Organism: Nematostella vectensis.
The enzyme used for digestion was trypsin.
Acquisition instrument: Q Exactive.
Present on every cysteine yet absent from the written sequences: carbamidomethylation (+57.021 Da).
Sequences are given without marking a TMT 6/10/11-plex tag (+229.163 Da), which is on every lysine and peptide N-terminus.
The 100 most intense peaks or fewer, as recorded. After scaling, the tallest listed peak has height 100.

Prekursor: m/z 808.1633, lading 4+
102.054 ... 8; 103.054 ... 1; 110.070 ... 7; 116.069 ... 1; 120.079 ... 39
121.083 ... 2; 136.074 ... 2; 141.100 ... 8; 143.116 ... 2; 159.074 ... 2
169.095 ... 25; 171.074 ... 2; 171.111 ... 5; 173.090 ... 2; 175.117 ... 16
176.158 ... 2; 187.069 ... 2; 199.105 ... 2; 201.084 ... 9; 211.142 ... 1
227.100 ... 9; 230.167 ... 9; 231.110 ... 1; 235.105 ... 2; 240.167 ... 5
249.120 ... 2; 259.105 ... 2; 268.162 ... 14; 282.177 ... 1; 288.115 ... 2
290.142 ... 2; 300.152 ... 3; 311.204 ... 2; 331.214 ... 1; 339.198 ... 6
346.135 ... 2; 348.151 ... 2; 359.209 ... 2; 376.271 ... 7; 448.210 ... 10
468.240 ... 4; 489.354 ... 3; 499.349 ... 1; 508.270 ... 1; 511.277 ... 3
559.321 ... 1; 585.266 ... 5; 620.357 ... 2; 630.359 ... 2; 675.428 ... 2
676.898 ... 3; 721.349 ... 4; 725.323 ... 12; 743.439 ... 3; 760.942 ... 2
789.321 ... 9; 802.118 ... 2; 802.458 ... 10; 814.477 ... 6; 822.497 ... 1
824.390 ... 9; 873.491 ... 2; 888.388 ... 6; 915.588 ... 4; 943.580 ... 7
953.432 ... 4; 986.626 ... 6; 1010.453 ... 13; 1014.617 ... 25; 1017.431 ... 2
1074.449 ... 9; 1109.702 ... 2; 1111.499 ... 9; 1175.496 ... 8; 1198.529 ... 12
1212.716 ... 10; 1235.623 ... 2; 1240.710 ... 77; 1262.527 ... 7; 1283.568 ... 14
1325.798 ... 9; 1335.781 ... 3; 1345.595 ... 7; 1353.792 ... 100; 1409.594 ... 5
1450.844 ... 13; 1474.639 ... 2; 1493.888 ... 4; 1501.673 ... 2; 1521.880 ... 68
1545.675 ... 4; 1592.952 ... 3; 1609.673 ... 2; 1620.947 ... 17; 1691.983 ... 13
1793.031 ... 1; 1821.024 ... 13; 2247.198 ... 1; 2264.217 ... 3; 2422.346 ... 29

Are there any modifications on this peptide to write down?
Modified: yes (oxidation on M22).

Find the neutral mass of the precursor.
The expression (m/z − 1.00728) × 4 evaluates to 3228.624 Da.

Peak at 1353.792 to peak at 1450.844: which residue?
The residue matching the gap of 97.052 is proline (P), residue mass 97.053.

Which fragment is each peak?
175.117 [y1 +R], 290.142 [y2 +D], 448.210 [y4 +SA], 585.266 [y5 +H], 789.321 [y7 +M[Oxidation]G], 888.388 [y8 +V], 1017.431 [y9 +E], 1074.449 [y10 +G], 1175.496 [y11 +T], 1262.527 [y12 +S], 1409.594 [y13 +F], 1609.673 [y15 +AE], 499.349 [b2 +LR], 943.580 [b6], 1014.617 [b7 +A], 1240.710 [b9 +PE], 1353.792 [b10 +L], 1450.844 [b11 +P], 1521.880 [b12 +A], 1620.947 [b13 +V], 1691.983 [b14 +A], 1821.024 [b15 +E], 725.323 [y7-64], 824.390 [y8-64], 953.432 [y9-64], 1010.453 [y10-64], 1111.499 [y11-64], 1198.529 [y12-64], 1345.595 [y13-64], 1474.639 [y14-64], 1545.675 [y15-64], 1335.781 [b10-18], 802.458 [b13-17^2], 915.588 [a6], 986.626 [a7], 1212.716 [a9], 1325.798 [a10], 1493.888 [a12], 1592.952 [a13], 1793.031 [a15], 141.100 [internal AP-28], 143.116 [internal AV-28], 159.074 [internal TG], 169.095 [internal AP], 171.111 [internal AV], 173.090 [internal AE-28], 187.069 [internal GE], 199.105 [internal PE-28], 201.084 [internal AE], 211.142 [internal LP], 227.100 [internal PE], 235.105 [internal SF], 268.162 [internal PAV], 282.177 [internal LAP], 288.115 [internal TGE], 300.152 [internal VAE], 339.198 [internal PAVA], 348.151 [internal AEF], 468.240 [internal PAVAE], 508.270 [internal PELPA], 102.054 [imm. E], 110.070 [imm. H], 120.079 [imm. F], 230.167 [tag ion], 121.083 [imm. F+i]

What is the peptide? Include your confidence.
* LRPSFLAPELPAVAEFSTGEVM[Oxidation]GHSADR - confident, 99%

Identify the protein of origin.
Trifunctional enzyme subunit beta, mitochondrial (NEMVEDRAFT_v1g120584, A7SJI9), residues 164 to 191.

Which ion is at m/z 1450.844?
m/z 1450.844 corresponds to b11, i.e. the first 11 residues (LRPSFLAPELP), charge 1+.

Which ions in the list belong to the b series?
b2, b6, b7, b9, b10, b11, b12, b13, b14 and b15.